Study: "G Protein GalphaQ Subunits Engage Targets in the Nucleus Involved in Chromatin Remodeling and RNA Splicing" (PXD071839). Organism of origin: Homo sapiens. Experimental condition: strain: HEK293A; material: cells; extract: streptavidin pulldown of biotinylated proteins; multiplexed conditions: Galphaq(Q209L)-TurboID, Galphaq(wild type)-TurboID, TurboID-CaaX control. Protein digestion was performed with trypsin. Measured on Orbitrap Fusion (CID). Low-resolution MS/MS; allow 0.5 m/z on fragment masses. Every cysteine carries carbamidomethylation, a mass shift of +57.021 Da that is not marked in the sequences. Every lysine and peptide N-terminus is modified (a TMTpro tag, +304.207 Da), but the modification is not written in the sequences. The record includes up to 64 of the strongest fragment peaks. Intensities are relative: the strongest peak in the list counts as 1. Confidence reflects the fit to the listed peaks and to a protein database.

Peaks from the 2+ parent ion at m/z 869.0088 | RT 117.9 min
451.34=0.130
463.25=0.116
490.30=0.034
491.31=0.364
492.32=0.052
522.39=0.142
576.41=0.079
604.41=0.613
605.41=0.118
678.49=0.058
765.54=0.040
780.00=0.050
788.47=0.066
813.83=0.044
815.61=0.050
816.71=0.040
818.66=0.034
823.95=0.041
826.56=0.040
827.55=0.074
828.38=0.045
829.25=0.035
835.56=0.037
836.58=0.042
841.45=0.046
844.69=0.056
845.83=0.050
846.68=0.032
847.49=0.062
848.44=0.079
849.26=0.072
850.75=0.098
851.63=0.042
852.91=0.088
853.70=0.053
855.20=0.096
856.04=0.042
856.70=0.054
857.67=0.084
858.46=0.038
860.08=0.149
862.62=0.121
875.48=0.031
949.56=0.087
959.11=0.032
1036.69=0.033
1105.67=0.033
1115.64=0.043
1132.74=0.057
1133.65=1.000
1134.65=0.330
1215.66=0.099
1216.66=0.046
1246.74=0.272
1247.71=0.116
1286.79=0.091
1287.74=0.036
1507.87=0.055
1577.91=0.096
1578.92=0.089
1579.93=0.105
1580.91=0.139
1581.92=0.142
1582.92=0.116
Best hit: WLPSSPSGVAK
ID confidence: 99%
Modifications: only the fixed ones
Chemical formula: C68[13C]14H131N15[15N]4O21
Precursor error: -5.0 ppm
Matched intensity: 65%
Protein match: MAX gene-associated protein (MGA, Q8IWI9)
Species: Homo sapiens
Observed mass: 1736.003 Da
Fragment assignments:
m/z 1133.65: y9
m/z 604.41: b2
m/z 491.31: b1
m/z 1134.65: y9 iso1
m/z 1246.74: y10
m/z 860.08: prec-18^2
m/z 522.39: y2
m/z 451.34: y1
m/z 862.62: y6
m/z 605.41: b2 iso1
m/z 1247.71: y10 iso1
m/z 463.25: a1
m/z 1215.66: b9
m/z 1286.79: b10
m/z 949.56: y7
m/z 576.41: a2
m/z 788.47: b4
m/z 847.49: a5
m/z 678.49: y4
m/z 492.32: b1 iso1
m/z 1216.66: b9 iso1
m/z 1115.64: y9-18
m/z 765.54: y5
m/z 1287.74: b10 iso1
m/z 1036.69: y8
m/z 875.48: b5